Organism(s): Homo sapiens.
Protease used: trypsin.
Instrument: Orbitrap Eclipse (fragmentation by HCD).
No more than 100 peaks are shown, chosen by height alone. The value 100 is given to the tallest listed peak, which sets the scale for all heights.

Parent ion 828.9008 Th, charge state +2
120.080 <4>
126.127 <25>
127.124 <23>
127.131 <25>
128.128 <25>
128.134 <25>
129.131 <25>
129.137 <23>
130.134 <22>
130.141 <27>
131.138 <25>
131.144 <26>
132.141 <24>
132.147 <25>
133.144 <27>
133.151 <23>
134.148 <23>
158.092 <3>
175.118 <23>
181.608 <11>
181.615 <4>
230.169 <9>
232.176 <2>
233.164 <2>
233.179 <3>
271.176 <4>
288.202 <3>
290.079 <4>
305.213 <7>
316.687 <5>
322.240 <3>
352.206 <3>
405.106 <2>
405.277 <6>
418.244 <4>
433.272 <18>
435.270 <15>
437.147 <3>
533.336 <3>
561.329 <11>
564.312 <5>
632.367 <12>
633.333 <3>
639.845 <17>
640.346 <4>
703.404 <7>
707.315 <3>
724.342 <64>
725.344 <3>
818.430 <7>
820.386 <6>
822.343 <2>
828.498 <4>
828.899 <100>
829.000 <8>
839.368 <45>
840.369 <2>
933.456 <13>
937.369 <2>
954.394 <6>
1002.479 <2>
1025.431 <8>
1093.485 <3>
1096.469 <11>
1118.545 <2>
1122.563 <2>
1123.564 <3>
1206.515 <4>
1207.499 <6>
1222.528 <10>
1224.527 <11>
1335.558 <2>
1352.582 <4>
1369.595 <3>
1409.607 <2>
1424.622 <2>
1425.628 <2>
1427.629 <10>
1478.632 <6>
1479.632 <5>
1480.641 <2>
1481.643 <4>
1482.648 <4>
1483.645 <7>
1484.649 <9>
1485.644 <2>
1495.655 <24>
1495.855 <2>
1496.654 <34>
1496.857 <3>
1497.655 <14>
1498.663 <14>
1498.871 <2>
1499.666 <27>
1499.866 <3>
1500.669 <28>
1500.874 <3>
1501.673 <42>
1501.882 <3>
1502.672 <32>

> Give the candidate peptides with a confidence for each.
(tmtpro)-QQAADDC(cam)EFLR 99%

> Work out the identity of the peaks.
parent^2 828.899, y5 724.342, y6 839.368, reporter ion 130.141, reporter ion 133.144, reporter ion 131.144, reporter ion 127.131, reporter ion 132.147, reporter ion 131.138, reporter ion 126.127, reporter ion 128.128, reporter ion 128.134, reporter ion 129.131, reporter ion 132.141, y1 175.118, reporter ion 129.137, reporter ion 133.151, reporter ion 134.148, reporter ion 127.124, reporter ion 130.134, b1 433.272, y3 435.270, b6 933.456, b3 632.367, y10 1224.527, b2 561.329, y9 1096.469, b8 1222.528, y8 1025.431, b5 818.430, b4 703.404, whole tag 305.213, parent-NH3^2 820.386, a1 405.277, y10-NH3 1207.499, y7 954.394, y4 564.312, y2-NH3 271.176, imm(F) 120.080, y10-H2O 1206.515, b9-NH3 1352.582, internal C(cam)E 290.079, y3-NH3 418.244, b9 1369.595, b7 1093.485, internal C(cam)EF 437.147, y2 288.202, y5 M+1 725.344, y1-NH3 158.092, y5-NH3 707.315, a2 533.336, y6-NH3 822.343, internal DC(cam)E 405.106, y7-NH3 937.369, y6 M+1 840.369